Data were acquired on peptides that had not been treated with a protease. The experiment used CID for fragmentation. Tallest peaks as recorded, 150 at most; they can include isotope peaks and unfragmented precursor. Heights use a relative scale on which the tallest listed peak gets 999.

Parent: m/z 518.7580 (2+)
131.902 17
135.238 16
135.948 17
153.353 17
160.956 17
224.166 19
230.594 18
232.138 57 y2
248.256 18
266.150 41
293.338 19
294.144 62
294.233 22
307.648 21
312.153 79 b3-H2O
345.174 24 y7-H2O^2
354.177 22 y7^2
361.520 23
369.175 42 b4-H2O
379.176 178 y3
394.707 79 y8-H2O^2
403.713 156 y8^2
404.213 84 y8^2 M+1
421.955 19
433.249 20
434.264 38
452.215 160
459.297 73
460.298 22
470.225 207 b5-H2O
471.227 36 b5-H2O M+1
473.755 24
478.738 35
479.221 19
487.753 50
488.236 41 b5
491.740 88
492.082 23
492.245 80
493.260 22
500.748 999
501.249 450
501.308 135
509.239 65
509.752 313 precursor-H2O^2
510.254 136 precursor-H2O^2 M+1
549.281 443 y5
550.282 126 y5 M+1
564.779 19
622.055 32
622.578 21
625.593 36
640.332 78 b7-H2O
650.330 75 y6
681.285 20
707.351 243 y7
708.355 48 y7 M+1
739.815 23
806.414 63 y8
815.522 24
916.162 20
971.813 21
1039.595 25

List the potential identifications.
1. ETVGTGIM(ox)GR, 99%

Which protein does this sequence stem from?
Type II inositol 1,4,5-trisphosphate 5-phosphatase (INPP5B, P32019), residues 447 to 456.

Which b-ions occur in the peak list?
b5.